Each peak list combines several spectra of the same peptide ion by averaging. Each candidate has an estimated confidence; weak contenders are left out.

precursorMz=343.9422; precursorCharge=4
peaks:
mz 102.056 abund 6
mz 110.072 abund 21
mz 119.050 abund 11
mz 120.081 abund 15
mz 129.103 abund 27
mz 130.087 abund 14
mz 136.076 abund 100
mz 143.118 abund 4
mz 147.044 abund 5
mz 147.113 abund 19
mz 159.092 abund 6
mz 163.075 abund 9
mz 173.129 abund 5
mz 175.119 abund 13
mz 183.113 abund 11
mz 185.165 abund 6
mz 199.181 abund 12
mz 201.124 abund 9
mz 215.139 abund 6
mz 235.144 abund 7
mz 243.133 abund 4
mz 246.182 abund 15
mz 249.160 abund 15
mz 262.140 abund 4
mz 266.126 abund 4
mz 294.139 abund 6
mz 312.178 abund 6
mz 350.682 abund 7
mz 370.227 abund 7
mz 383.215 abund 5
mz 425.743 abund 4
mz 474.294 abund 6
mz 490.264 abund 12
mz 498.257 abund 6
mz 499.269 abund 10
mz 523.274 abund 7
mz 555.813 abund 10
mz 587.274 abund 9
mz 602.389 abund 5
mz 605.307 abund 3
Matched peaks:
mz,ion
147.11,y(1) +K
246.18,y(2) +V
474.29,y(4) +VE
602.39,y(5) +K
370.23,y(6)^2 +H
499.27,y(8)^2 +EE
555.81,y(9)^2 +L
129.10,y(1)-H2O
130.09,y(1)-NH3
425.74,y(7)-H2O^2
490.26,y(8)-H2O^2
605.31,b(10)-NH3^2
235.14,a(2)
215.14,int(LE-CO)
243.13,int(LE)
102.06,immonium E
110.07,immonium H
136.08,immonium Y
Peptide: VYLEEHKVEVK [99%]
Elemental formula: C63H101N15O19
Species: Escherichia coli

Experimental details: Origin (species): Escherichia coli. Precursors were fragmented using HCD.